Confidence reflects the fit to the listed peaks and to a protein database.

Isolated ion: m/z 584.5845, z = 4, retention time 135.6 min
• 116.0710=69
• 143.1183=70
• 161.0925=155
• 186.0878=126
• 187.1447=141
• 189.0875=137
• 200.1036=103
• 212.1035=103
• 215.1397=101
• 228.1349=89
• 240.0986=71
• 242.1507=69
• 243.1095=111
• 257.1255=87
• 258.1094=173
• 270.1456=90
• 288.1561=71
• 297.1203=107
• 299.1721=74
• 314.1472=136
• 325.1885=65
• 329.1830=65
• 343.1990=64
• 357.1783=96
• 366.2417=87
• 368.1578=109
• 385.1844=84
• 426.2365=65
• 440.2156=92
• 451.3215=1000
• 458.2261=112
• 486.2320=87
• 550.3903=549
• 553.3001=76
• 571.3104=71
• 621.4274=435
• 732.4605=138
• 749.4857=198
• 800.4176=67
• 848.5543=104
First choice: TSSVTLQTITAQNAAVQAVK[+304.2071]
Confidence in the match: high, 90%
Competing matches: n/a
Modifications: a TMTpro tag on K20; Calculated mass: 2334.3079 Da; Share of listed intensity explained: 82%; Bonds covered: 6 of 19; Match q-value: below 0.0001; Protein match: MICOS complex subunit Mic60 (Immt, Q8CAQ8); Position in protein: 230-249; Organism: Mus musculus; Neutral mass: 2334.309 Da
Peak labels:
161.0925	a2
186.0878	internal NA
187.1447	internal TL-CO
189.0875	b2
200.1036	internal AQ
215.1397	internal TL
228.1349	internal VQ
242.1507	internal LQ
243.1095	internal QN
257.1255	internal NAA
258.1094	b3-H2O
270.1456	internal SVT-H2O
288.1561	internal SVT
299.1721	internal AVQ
314.1472	internal AQN
325.1885	internal TLQ-H2O
343.1990	internal TLQ
357.1783	b4-H2O
385.1844	internal AQNA
451.3215	y1
458.2261	b5-H2O
550.3903	y2
571.3104	b6-H2O
621.4274	y3
732.4605	y4-NH3
749.4857	y4
800.4176	b8-H2O
848.5543	y5

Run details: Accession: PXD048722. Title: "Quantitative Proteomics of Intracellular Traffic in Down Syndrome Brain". The specimen is from Mus musculus. The peptides come from proteins digested with trypsin. Data were collected on Orbitrap Fusion.